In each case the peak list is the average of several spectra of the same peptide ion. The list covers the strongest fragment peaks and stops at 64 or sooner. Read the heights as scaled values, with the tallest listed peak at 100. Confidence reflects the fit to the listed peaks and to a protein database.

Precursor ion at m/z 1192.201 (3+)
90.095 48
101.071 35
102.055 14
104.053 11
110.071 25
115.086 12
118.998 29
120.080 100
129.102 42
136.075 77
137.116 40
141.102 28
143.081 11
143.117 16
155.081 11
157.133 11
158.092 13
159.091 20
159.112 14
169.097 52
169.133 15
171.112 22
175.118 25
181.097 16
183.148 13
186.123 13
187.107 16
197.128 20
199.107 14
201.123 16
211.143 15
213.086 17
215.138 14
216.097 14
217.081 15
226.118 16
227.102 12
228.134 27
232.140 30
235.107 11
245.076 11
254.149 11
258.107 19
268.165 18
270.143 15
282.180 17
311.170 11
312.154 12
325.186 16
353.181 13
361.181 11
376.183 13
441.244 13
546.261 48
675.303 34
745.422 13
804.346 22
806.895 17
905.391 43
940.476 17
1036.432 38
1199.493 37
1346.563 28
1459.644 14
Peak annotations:
ion	m/z
y1	175.118
y2	232.140
y3	361.181
y3^2	181.097
y5	546.261
y6	675.303
y7	804.346
y8	905.391
y9	1036.432
y10	1199.493
y11	1346.563
y12	1459.644
b2	143.081
b5	441.244
y1-17	158.092
b4-17	353.181
a2	115.086
internal GL-28	143.117
internal GL	171.112
internal LN	228.134
internal QE	258.107
imm(Q)	101.071
imm(E)	102.055
imm(M)	104.053
imm(F)	120.080
imm(Y)	136.075
Best hit: AALNADCDGQAGLQELAGNATMLFYMTEEGQEGR
Confidence: probable
Runners-up: nothing close
Elemental formula: C148H232N42O55S3 | Calculated mass: 3573.5810 Da | Intensity explained: 51% | Organism: Escherichia coli | Order not fixed by the main ion series: L3-A5, D6-M22, G30-Q31

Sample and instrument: The sample comes from Escherichia coli. Peptide fragmentation: HCD.